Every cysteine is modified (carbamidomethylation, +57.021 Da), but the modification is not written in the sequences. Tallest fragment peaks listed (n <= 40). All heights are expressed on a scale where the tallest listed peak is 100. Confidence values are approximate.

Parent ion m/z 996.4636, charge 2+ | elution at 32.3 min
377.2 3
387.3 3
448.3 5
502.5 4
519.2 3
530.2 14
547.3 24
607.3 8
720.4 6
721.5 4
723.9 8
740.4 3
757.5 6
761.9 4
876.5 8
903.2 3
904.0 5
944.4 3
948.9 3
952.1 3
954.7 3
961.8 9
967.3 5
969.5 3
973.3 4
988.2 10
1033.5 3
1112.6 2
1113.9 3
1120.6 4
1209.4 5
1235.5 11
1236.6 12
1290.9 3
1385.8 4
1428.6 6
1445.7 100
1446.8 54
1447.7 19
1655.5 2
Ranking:
#1 ADFNVPLN(+0.98)EDGVITDDTR (confidence 90%)
Molecular formula: C84H130N22O34
Theoretical neutral mass: 1990.9120 Da
Bonds covered: 7 of 17
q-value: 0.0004
Marked peaks: b4 = 448.3; a5 = 519.2; b5-NH3 = 530.2; b5 = 547.3; y5 = 607.3; y6 = 720.4; b7-NH3 = 740.4; b7 = 757.5; y8 = 876.5; y17-H2O^2+ = 952.1; y10 = 1120.6; y11 = 1235.5; b13 = 1385.8; y13 = 1445.7; y13 iso1 = 1446.8

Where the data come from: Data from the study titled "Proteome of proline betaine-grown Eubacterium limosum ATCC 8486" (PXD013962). Derived from Eubacterium limosum. Experimental condition: strain: ATCC 8486; material: cells; medium: defined medium with 50 mM proline betaine; treatment: growth substrate proline betaine. Enzymatic digestion was performed using trypsin. The instrument used was Orbitrap Fusion. The fragment scans are low resolution (about ±0.5 m/z).